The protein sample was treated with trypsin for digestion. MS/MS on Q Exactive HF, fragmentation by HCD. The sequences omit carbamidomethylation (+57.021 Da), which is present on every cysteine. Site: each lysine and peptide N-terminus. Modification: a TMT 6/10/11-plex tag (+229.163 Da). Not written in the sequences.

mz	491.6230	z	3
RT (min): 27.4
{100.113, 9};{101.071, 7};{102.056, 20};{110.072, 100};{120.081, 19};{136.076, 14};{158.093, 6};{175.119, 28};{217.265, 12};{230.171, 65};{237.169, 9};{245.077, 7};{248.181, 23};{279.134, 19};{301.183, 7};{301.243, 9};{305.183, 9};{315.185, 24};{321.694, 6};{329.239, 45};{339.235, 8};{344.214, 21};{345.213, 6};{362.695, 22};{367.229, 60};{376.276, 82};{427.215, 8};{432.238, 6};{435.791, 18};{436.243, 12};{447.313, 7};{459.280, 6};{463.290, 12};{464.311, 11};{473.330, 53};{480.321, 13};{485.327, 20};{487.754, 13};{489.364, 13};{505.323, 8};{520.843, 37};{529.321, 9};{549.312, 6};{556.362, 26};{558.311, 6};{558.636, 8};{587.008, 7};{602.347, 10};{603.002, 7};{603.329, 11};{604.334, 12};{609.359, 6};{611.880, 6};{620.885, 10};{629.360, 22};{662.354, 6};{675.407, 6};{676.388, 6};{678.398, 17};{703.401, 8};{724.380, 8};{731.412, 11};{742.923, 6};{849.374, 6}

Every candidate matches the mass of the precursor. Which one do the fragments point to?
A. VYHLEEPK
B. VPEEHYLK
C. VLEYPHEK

The answer is A, VYHLEEPK. The number of matched b and y ions is 7 for A, 3 for B and 4 for C.

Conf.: secure, 98%
Peak annotations:
mz,ion
102.056,Imm-E
110.072,Imm-H
136.076,Imm-Y
230.171,tag ion
237.169,y2++
301.243,a1
315.185,b3++
329.239,b1
376.276,y1
464.311,a2
473.330,y2
629.360,b3
731.412,y4